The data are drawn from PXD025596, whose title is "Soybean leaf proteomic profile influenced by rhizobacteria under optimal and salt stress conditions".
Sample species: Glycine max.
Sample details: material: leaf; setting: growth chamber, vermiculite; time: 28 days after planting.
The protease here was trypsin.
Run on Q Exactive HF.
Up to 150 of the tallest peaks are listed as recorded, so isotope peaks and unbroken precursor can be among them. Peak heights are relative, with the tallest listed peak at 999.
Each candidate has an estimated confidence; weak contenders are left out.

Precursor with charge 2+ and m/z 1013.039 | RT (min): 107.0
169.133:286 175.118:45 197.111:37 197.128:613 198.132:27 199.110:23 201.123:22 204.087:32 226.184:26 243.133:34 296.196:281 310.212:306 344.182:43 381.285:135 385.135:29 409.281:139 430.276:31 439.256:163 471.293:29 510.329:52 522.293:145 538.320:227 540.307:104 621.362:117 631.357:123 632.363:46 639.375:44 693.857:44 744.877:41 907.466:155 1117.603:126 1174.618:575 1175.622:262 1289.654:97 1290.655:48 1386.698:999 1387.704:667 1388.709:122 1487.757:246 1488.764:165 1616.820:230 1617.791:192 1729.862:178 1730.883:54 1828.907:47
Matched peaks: a2 (169.13); y1 (175.12); b2 (197.13); b2 isotope (198.13); internal TP (199.11); internal LE (243.13); b3 (296.20); internal PVL (310.21); internal LET (344.18); a4 (381.29); b4 (409.28); y4 (430.28); internal PVLE (439.26); a5 (510.33); b5 (538.32); internal PVLET (540.31); b6-H2O (621.36); y6 (631.36); y6 isotope (632.36); b6 (639.38); y13++ (693.86); y8 (907.47); y10 (1117.60); y11 (1174.62); y11 isotope (1175.62); y12 (1289.65); y12 isotope (1290.66); y13 (1386.70); y13 isotope (1387.70); y13 2nd isotope (1388.71); y14 (1487.76); y14 isotope (1488.76); y15 (1616.82); y16 (1729.86)
Call: VPVLETPDGPIFESNAIAR
Assignment confidence: 99%
Modified residues: none; Monoisotopic mass: 2024.0579 Da; Bond coverage: 12 of 18; Precursor neutral mass: 2024.063 Da; Order not fixed by the main ion series: V1-P2, P10-I11, F12-E13, S14-N15, A16-A18